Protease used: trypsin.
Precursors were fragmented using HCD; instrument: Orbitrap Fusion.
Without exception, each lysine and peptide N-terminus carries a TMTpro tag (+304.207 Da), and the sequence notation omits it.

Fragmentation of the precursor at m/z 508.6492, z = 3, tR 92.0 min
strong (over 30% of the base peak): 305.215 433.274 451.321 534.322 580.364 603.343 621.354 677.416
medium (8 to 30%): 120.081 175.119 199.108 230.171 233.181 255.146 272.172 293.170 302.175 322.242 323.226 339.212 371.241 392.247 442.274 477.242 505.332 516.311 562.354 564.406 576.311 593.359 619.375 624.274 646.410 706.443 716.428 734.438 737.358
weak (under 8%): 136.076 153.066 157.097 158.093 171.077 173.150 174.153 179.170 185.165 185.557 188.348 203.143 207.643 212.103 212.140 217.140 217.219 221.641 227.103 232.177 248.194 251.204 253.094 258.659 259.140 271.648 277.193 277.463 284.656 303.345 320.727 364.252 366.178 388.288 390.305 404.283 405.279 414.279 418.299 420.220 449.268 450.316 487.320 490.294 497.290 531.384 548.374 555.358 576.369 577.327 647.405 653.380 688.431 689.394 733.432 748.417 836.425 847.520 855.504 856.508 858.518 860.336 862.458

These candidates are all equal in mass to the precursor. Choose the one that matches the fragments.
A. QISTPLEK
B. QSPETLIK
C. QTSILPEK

Pick C, QTSILPEK. Matching the b and y ions to the spectrum gives 4 for A, 3 for B and 9 for C.

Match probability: 99%
Fragment matches: y1+ = 451.321, y2+ = 580.364, y3+ = 677.416, y3++ = 339.212, b1+ = 433.274, b2+ = 534.322, b3+ = 621.354, b4+ = 734.438, b5+ = 847.520, y2-H2O+ = 562.354, b2-H2O+ = 516.311, b3-H2O+ = 603.343, b4-H2O+ = 716.428, a1+ = 405.279, a3+ = 593.359, a4+ = 706.443, int. PE-CO = 199.108, int. PE = 227.103, cleaved tag = 305.215